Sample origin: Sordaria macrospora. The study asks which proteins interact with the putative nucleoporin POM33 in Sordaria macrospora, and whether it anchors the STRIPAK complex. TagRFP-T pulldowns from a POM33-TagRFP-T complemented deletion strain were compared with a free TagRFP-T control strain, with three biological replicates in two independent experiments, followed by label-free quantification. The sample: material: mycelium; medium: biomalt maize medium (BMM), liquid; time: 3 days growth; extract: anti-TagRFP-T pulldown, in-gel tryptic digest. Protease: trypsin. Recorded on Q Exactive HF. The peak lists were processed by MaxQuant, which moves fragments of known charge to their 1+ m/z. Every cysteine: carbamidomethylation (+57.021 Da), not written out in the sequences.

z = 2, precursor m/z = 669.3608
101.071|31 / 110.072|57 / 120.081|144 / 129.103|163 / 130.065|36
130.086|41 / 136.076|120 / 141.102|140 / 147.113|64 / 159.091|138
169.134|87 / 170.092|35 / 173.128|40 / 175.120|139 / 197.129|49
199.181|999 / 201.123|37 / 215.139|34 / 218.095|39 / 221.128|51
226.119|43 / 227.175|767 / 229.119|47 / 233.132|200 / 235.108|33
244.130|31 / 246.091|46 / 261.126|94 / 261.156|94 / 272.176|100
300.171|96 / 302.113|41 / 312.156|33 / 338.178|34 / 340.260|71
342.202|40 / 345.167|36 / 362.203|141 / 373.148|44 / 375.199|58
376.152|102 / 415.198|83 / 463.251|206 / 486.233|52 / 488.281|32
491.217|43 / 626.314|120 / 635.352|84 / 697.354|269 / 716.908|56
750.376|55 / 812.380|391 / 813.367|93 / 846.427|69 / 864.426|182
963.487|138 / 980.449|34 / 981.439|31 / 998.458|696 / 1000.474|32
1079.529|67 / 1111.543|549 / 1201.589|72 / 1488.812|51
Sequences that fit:
* LIIWDAYTTNK: very high, 99%
Formula: C63H96N14O18
Calculated mass: 1336.7027 Da
Explained intensity: 68%
Bonds covered: 9 of 10
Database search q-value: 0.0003
Source protein: Guanine nucleotide-binding protein subunit beta (SMACR_01876, A0A8S8ZVI2)
Observed mass: 1336.707 Da
What each peak is: [(199.181, "a2"), (227.175, "b2"), (998.458, "y8"), (1111.543, "y9"), (812.380, "y7"), (697.354, "y6"), (463.251, "y4"), (129.103, "y1-H2O"), (362.203, "y3"), (159.091, "Imm-W"), (136.076, "Imm-Y"), (626.314, "y5"), (272.176, "internal IW-CO"), (300.171, "internal IW"), (261.156, "y2"), (415.198, "internal IWD"), (340.260, "b3"), (147.113, "y1"), (486.233, "internal IWDA"), (373.148, "internal WDA"), (491.217, "y8-NH3++"), (302.113, "internal WD"), (130.086, "y1-NH3"), (980.449, "y8-H2O"), (235.108, "internal AY"), (244.130, "y2-NH3"), (981.439, "y8-NH3")]